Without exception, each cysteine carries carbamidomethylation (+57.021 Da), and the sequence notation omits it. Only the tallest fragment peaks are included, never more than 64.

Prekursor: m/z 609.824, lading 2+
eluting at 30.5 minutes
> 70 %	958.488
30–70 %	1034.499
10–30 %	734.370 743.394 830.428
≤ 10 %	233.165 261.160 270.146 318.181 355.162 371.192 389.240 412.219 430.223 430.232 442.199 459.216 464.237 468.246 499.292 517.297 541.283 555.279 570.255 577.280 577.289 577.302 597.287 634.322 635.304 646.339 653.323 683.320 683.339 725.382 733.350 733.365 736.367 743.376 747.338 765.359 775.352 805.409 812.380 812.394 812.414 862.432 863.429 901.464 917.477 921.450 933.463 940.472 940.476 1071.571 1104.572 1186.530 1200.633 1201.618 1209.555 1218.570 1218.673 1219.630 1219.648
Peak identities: 389.240 y3, 517.297 y4, 646.339 y5, 743.394 y6, 830.428 y7, 901.464 y8, 958.488 y9, 1071.571 y10, 261.160 b2, 318.181 b3, 499.292 y4-H2O, 725.382 y6-H2O, 812.414 y7-H2O, 940.472 y9-H2O, 812.394 b8-H2O, 233.165 a2, 355.162 internal PEQ, 371.192 internal EQI, 468.246 internal PEQI, 597.287 internal PEQIE
Peptide call: FIGASPEQIEK, high
Modifications: none; Chemical formula: C55H87N13O18; Matched intensity: 54%; Bonds covered: 8 of 10; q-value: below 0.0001; Protein: Biotin carboxylase (accC, A0A3M7L812); Location: 102-112; Species: Chryseobacterium nematophagum

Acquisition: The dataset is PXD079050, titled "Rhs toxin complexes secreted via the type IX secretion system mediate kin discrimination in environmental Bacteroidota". Source organism: Chryseobacterium nematophagum. The sample was digested using trypsin. Instrument: timsTOF HT.